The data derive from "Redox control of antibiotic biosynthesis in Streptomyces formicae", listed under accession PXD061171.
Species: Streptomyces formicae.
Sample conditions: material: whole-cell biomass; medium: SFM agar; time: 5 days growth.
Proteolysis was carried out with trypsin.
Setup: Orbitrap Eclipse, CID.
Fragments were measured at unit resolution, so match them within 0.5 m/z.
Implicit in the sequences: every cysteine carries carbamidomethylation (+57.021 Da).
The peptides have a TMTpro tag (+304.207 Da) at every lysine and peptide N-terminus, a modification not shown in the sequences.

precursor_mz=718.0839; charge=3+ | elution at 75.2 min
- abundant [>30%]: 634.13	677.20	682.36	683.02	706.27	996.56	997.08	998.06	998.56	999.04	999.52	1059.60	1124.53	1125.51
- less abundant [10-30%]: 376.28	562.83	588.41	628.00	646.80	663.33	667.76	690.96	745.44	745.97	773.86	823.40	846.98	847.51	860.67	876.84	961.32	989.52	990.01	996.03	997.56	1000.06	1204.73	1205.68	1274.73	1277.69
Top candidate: QKEESGLALGAWVR
Certainty: 90%
Modifications: only the fixed ones | Molecular formula: C84[13C]14H160N22[15N]4O27 | Mass error: +0.1 ppm | Explained intensity: 10% | Cleavages seen: 6 of 13 | Protein match: Uncharacterized protein (KY5_6196, A0A291QIB1) | Protein positions: 342-355 | Taxon: Streptomyces formicae | Measured neutral mass: 2151.230 Da | Stretches of unproven order: K2-E4, S5-L7, A8-L9, G10-A11, W12-V13
What each peak is: 588.41 is y5, 860.67 is y13++, 562.83 is b4++, 690.96 is b7++, 846.98 is b11++, 990.01 is b13++, 773.86 is b9-H2O++